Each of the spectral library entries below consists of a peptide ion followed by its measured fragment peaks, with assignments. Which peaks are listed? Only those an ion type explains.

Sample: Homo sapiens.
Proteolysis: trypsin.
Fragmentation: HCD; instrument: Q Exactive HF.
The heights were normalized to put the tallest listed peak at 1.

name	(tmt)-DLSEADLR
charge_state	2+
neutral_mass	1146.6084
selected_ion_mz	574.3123
|m/z|INTENSITY|annotation|
|---|---|---|
|112.0872|0.05|imm(R-NH3)|
|157.1084|0.03|y1-H2O|
|158.0924|0.11|y1-NH3|
|175.1190|0.41|y1|
|183.1128|0.01|internal LS-H2O|
|187.0713|0.01|internal AD|
|199.0713|0.01|internal SE-H2O|
|201.1233|0.04|internal LS|
|217.0818|0.02|internal SE|
|229.1183|0.01|internal DL|
|230.1701|0.27|intact tag|
|270.1927|0.02|y2-H2O|
|271.1764|0.12|y2-NH3|
|288.2029|1.00|y2|
|316.1137|0.01|internal EAD|
|345.1968|0.26|b1|
|403.1449|0.01|internal SEAD|
|403.2301|0.01|y3|
|430.2862|0.05|a2|
|458.2809|0.11|b2|
|474.2669|0.03|y4|
|517.3187|0.03|a3|
|527.3028|0.03|b3-H2O|
|545.3135|0.11|b3|
|646.3608|0.06|a4|
|656.3453|0.03|b4-H2O|
|674.3557|0.20|b4|
|690.3413|0.01|y6|
|717.3981|0.02|a5|
|745.3929|0.09|b5|
|803.4256|0.10|y7|
|842.4101|0.02|b6-H2O|
|860.4199|0.31|b6|
Conf.: 99%